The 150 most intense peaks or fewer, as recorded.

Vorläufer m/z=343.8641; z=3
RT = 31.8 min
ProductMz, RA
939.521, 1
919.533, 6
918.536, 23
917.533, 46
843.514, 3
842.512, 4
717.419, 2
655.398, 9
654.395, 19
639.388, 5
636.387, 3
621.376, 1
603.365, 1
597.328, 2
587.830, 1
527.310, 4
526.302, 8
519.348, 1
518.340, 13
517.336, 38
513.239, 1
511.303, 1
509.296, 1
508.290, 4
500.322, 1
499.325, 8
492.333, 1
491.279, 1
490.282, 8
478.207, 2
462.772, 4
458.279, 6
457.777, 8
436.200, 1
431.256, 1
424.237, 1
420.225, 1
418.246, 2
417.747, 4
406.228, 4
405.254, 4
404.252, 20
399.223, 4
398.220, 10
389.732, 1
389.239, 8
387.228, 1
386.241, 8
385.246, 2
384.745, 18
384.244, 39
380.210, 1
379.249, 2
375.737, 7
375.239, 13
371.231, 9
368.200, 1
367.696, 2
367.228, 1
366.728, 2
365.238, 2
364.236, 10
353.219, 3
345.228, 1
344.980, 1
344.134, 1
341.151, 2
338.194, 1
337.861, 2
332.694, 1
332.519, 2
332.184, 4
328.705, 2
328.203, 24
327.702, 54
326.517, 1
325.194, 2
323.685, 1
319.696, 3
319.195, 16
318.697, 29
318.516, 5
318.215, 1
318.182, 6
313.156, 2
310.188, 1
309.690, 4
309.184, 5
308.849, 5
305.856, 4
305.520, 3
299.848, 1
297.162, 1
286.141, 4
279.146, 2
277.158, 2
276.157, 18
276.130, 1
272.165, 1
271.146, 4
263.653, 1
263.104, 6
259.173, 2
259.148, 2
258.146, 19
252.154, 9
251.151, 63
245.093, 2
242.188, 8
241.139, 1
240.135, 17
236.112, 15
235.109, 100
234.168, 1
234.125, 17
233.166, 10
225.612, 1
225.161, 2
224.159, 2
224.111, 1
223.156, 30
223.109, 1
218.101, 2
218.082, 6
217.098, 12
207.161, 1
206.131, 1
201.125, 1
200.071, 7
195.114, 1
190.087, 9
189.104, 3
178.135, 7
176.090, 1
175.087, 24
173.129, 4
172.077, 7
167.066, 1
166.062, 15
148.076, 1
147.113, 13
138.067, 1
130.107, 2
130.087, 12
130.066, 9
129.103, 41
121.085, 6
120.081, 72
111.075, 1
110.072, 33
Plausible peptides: {"DFLHIKEK": 0.99}
Mods: none; Monoisotopic mass: 1028.5655 Da
Assignments: 235.109 (a2); 120.081 (imm F); 251.151 (LH internal); 327.702 (y5 2+); 129.103 (y1-H2O); 384.244 (y6 2+); 517.336 (y4); 110.072 (imm H); 223.156 (LH-CO internal); 318.697 (y5-H2O 2+); 328.203 (y5 2+ 13C); 404.252 (y3); 258.146 (y2-H2O); 654.395 (y5); 384.745 (y6 2+ 13C); 276.157 (y2); 236.112 (a2 13C); 518.340 (y4 13C); 147.113 (y1); 375.239 (y6-H2O 2+); 130.087 (y1-NH3); 364.236 (LHI internal); 398.220 (FLH internal); 655.398 (y5 13C); 371.231 (IKE internal); 252.154 (LH internal 13C); 499.325 (y4-H2O); 242.188 (IK internal); 386.241 (y3-H2O); 457.777 (y7 2+); 375.737 (y6-H2O 2+ 13C); 121.085 (imm F 13C); 263.104 (b2); 458.279 (y7 2+ 13C); 405.254 (y3 13C); 399.223 (FLH internal 13C); 508.290 (HIKE internal); 353.219 (IKE-H2O internal); 305.520 (y7 3+); 636.387 (y5-H2O); 379.249 (HIK internal); 337.861 (precursor-H2O 3+); 224.159 (LH-CO internal 13C); 259.173 (y4 2+); 328.705 (y5 2+ 13C2); 277.158 (y2 13C); 245.093 (b2-H2O); 365.238 (LHI internal 13C); 130.107 (y1-H2O 13C); 385.246 (y6 2+ 13C2); 259.148 (y2-H2O 13C); 111.075 (imm H 13C); 509.296 (HIKE internal 13C); 519.348 (y4 13C2); 338.194 (precursor-H2O 3+ 13C); 511.303 (FLHI internal); 387.228 (y3-NH3); 492.333 (LHIK internal)

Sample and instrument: Source species: Homo sapiens. Proteins were subjected to digestion with trypsin. Peptide fragmentation: HCD.